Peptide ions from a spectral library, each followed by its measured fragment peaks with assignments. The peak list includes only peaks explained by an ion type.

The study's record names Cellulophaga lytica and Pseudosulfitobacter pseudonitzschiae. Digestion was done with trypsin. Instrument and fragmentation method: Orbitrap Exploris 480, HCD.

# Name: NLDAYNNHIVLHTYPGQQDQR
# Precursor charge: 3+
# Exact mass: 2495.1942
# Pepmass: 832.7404
moz:828.396 int:100 ion:y7;
moz:200.139 int:77 ion:a2;
moz:1135.041 int:51 ion:y19++;
moz:303.178 int:50 ion:y2;
moz:228.134 int:35 ion:b2;
moz:1092.508 int:31 ion:y9;
moz:991.462 int:26 ion:y8;
moz:1042.013 int:20 ion:y17++;
moz:1077.537 int:20 ion:y18++;
moz:110.071 int:20 ion:H immonium;
moz:1126.538 int:18 ion:y19-NH3++;
moz:960.477 int:17 ion:y16++;
moz:343.161 int:17 ion:b3;
moz:1229.566 int:17 ion:y10;
moz:414.702 int:15 ion:y7++;
moz:827.071 int:15 ion:precursor-NH3+++;
moz:414.198 int:12 ion:b4;
moz:744.373 int:11 ion:b13-H2O++;
moz:1441.712 int:11 ion:y12;
moz:1267.644 int:10 ion:b11;
moz:1342.645 int:10 ion:y11;
moz:753.382 int:9 ion:b13++;
moz:702.854 int:8 ion:b12++;
moz:615.287 int:8 ion:y10++;
moz:846.439 int:7 ion:y14++;
moz:1154.560 int:7 ion:b10;
moz:903.460 int:7 ion:y15++;
moz:1055.487 int:7 ion:b9;
moz:826.410 int:6 ion:b14-H2O++ isotope;
moz:526.225 int:6 ion:int. PGQQD;
moz:1098.024 int:6 ion:b19++ isotope;
moz:718.692 int:6 ion:y18+++;
moz:1069.024 int:5 ion:y18-NH3++;
moz:951.968 int:5 ion:y16-NH3++;
moz:757.031 int:5 ion:y19+++;
moz:942.406 int:5 ion:b8;
moz:211.107 int:5 ion:b2-NH3;
moz:175.119 int:5 ion:y1;
moz:326.134 int:5 ion:b3-NH3;
moz:834.916 int:4 ion:b14++;
moz:721.357 int:4 ion:y12++;
moz:825.913 int:4 ion:b14-H2O++;
moz:606.282 int:4 ion:y10-H2O++;
moz:136.076 int:4 ion:Y immonium;
moz:1097.529 int:4 ion:b19++
Probability: 0.99